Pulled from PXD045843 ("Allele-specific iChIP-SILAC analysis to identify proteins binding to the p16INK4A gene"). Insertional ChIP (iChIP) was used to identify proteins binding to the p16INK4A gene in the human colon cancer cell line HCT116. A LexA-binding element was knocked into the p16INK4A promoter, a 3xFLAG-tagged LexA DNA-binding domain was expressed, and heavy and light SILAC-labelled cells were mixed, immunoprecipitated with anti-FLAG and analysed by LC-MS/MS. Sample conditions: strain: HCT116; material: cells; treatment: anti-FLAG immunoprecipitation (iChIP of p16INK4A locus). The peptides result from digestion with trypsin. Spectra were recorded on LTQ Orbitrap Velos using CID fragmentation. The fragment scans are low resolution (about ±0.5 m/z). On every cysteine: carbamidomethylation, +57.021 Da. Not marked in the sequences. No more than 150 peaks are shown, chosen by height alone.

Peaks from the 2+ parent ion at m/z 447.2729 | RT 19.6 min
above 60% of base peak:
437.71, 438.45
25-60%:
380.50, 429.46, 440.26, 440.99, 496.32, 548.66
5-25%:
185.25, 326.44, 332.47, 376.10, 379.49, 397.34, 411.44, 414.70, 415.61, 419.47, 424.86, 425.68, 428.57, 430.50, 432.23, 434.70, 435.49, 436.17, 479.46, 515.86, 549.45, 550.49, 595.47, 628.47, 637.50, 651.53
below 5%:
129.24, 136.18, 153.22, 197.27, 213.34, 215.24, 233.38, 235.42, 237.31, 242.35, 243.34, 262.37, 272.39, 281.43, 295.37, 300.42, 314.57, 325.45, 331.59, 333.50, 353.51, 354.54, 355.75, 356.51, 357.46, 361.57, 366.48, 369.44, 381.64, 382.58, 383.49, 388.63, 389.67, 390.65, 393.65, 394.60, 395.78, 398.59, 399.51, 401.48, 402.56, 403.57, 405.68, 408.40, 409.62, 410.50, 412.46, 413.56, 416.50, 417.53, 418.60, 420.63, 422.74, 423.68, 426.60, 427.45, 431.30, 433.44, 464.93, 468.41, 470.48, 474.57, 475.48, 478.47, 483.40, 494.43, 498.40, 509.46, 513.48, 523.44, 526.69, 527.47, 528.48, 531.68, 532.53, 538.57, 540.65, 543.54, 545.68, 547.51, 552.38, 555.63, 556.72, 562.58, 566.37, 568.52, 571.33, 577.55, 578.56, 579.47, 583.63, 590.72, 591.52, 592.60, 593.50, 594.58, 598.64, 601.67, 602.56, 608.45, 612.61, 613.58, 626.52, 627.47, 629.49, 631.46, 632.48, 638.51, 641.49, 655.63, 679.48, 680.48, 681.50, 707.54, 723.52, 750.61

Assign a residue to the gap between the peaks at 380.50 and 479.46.
For a gap of 98.96, the match is valine (V), with residue mass 99.07.

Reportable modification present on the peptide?
Yes. What should be reported: a heavy SILAC label on K8.

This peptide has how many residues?
Length: 8 residues.

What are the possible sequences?
ELTAVVQK[Label:13C(6)], confident

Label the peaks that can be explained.
153.22 y1, 215.24 a2, 326.44 y6^2 or b3-H2O, 380.50 y3, 381.64 y3 isotope, 397.34 b4-H2O, 438.45 precursor-H2O^2, 479.46 y4, 496.32 b5-H2O, 651.53 y6